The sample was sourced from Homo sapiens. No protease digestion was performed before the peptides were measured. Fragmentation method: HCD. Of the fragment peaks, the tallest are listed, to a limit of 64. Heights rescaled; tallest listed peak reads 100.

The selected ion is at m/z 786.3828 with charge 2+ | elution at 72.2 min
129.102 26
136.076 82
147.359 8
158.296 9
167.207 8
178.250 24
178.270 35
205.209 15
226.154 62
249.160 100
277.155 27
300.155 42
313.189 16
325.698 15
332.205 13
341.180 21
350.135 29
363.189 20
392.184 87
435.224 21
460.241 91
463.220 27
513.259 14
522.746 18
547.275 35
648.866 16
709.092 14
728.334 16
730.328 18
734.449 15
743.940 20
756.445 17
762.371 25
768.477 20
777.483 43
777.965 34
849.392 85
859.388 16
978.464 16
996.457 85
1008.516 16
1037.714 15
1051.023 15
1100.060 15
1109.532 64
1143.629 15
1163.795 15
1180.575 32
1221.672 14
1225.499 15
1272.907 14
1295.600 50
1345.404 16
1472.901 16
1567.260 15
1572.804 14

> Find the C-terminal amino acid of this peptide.
Threonine (T).

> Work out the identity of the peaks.
363.19 -> y3; 460.24 -> y4; 547.28 -> y5; 762.37 -> y7; 849.39 -> y8; 996.46 -> y9; 1109.53 -> y10; 1180.58 -> y11; 1295.60 -> y12; 277.16 -> b2; 392.18 -> b3; 463.22 -> b4; 978.46 -> y9-H2O; 249.16 -> a2; 435.22 -> a4; 226.15 -> int(PK); 300.16 -> int(DAL); 313.19 -> int(SPK); 341.18 -> int(PKD); 350.14 -> int(YDA); 136.08 -> immonium Y

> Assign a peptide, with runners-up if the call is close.
LYDALFSSQSPKDT [near certain, 99%]

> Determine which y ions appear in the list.
y3, y4, y5, y7, y8, y9, y10, y11 and y12.

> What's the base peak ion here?
The ion at m/z 249.160 is a2, corresponding to the first 2 residues (LY), charge 1+, minus CO.